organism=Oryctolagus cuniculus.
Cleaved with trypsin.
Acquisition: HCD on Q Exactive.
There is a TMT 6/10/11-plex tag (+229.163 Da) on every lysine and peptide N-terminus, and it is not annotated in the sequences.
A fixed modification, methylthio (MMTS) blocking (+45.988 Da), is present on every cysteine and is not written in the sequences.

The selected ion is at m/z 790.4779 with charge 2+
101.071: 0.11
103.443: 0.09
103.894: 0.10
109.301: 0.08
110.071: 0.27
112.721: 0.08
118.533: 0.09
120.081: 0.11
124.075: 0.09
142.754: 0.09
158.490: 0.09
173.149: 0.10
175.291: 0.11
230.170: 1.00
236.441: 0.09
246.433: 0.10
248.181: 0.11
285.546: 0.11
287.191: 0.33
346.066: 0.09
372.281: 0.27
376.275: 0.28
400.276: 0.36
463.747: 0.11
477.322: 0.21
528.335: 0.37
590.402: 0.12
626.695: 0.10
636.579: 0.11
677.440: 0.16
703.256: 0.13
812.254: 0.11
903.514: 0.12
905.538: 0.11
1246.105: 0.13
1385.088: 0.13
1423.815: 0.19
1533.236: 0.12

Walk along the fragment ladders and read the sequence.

The precursor m/z of 790.4779 at charge 2+ translates to a neutral mass of 1578.941 Da.

In the y series, reading runs from the C-terminus and begins at water plus a proton (19.018):
y1 376.275: +357.257 = K(+229.16)
y2 477.322: +101.047 = T
y3 590.402: +113.080 = L/I
y4 677.440: +87.038 = S
y6 905.538: +228.098 = possibly D + L/I, or E + V, or M + P, or N + N (order not shown)
From the last y ion to the whole peptide (MH+): 674.41 = a gap of unknown composition

b series | from N-terminus | start H+ (1.007):
b1 287.191: +286.184 = G with the terminal +229.16
b2 400.276: +113.085 = L/I
b3 528.335: +128.059 = Q
b(n) 903.514: +375.179 = a gap of unknown composition

Joining the ladders at b 528.335 and y 905.538: 147.08 = F

So far the sequence reads GLQF{228.098}SLTK, with masses in place of the unread parts. Leu and Ile weigh the same, so both are written L.

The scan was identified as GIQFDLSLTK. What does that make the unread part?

DL accounts for the 228.098 gap (calc. 228.111).
Whole peptide: calculated 1578.939 Da, measured 1578.941.

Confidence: 99%
Interpreted peaks: y1 (376.275); y2 (477.322); y3 (590.402); y4 (677.440); y6 (905.538); b1 (287.191); b2 (400.276); b3 (528.335); b6 (903.514); a2 (372.281); imm(Q) (101.071); imm(F) (120.081); whole tag (230.170)